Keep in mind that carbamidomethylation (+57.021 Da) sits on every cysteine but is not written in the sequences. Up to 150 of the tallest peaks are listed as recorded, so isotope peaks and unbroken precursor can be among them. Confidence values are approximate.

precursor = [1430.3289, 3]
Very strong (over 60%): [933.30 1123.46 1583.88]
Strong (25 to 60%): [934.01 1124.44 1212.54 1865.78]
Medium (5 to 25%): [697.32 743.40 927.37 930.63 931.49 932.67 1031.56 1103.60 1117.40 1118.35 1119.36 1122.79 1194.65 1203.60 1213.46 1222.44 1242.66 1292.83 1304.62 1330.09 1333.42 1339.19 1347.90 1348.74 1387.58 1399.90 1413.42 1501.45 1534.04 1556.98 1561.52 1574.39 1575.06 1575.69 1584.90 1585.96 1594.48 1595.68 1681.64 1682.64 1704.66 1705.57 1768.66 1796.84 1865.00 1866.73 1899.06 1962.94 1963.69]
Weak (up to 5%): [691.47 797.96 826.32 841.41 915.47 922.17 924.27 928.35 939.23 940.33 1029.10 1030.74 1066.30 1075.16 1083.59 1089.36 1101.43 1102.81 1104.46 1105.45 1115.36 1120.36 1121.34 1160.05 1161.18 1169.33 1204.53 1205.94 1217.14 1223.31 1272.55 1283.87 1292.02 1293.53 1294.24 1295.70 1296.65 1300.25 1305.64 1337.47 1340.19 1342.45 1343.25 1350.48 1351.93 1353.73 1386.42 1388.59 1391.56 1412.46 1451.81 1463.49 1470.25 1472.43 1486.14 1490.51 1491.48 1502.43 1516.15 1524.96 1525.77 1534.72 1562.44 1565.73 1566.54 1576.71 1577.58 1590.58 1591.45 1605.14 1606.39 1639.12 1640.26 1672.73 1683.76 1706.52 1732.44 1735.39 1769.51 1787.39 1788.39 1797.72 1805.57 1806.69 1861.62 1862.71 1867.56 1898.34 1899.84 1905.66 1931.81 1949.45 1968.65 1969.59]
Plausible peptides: {"VEYTPYEEGVHSVDVTYDGSPVPSSPFQVPVTEGCDPSR(+6.02)": "confident, 99%"}
PTMs: a heavy SILAC label on R39 | Intensity explained: 53% | Cleavages seen: 16 of 38 | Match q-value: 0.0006 | Neutral mass: 4287.965 Da | Residues whose order the peaks leave open: V1-T4, P5-S12, D14-V15, Y17-D18, G19-S20, P21-V22, P23-S25, P26-F27, P30-V31, G34-D36, P37-R39
Assigned peaks:
697.32 y6
826.32 y7
927.37 y8
928.35 y8 isotope
933.30 y17^2
1031.56 y19^2
1103.60 y21^2
1123.46 y10
1124.44 y10 isotope
1203.60 b22-H2O^2
1212.54 b22^2
1222.44 y11
1223.31 y11 isotope
1242.66 y23^2
1292.83 y24^2
1304.62 b24^2 or b11
1350.48 y12
1387.58 b26-H2O^2
1391.56 b12
1490.51 b13
1491.48 b13 isotope
1575.06 b29-H2O^2 or b29-NH3^2
1583.88 b29^2
1594.48 y14
1681.64 y15 or b31^2
1704.66 b15
1705.57 b15 isotope
1796.84 b33^2
1865.78 y17
1866.73 y17 isotope
1899.06 y35^2
1962.94 b36^2

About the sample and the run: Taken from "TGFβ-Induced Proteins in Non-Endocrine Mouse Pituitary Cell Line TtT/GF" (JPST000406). The sample was prepared from Mus musculus. Recorded for this sample: strain: TtT/GF; material: cultured cells; silac mix: vehicle (light) and TGFβ (heavy); fraction: fraction 1. Enzyme: trypsin. Instrument used: LTQ Orbitrap. The fragment scans are low resolution (about ±0.5 m/z).